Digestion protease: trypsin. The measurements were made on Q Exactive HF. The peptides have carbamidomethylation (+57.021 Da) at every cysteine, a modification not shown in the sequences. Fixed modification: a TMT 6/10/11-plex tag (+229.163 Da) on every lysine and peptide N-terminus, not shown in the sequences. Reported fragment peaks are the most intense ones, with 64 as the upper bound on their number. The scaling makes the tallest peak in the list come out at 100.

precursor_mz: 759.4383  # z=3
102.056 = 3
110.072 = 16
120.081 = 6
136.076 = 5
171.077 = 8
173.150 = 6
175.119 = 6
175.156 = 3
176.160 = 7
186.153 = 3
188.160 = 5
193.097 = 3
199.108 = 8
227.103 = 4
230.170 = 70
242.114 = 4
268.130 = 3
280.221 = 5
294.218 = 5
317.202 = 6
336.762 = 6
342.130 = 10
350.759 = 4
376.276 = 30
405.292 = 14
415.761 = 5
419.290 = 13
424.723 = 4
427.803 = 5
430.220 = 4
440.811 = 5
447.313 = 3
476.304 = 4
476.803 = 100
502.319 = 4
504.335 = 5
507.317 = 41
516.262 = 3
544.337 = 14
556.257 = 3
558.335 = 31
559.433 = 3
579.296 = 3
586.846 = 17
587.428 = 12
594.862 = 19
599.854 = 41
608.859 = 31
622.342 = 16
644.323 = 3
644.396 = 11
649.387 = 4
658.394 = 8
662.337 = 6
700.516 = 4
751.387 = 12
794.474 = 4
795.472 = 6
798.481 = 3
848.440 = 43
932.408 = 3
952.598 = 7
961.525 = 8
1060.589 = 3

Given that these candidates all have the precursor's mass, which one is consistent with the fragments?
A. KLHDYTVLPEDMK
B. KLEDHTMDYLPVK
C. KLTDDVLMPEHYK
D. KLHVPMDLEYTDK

A. For the b and y ions, the match counts are 18 for A, 5 for B, 5 for C and 6 for D.

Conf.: 99%
Peak labels: y1 (376.28) | y2 (507.32) | y3 (622.34) | y4 (751.39) | y5 (848.44) | y5++ (424.72) | y6 (961.53) | y7 (1060.59) | b1 (587.43) | b1++ (294.22) | b2 (700.52) | b2++ (350.76) | b3++ (419.29) | b4 (952.60) | b4++ (476.80) | b5++ (558.34) | b6++ (608.86) | b7++ (658.39) | b6-H2O++ (599.85) | b7-H2O++ (649.39) | a1 (559.43) | internal-PE-CO (199.11) | internal-PE (227.10) | internal-PED (342.13) | imm E (102.06) | imm H (110.07) | imm Y (136.08) | cleaved tag (230.17)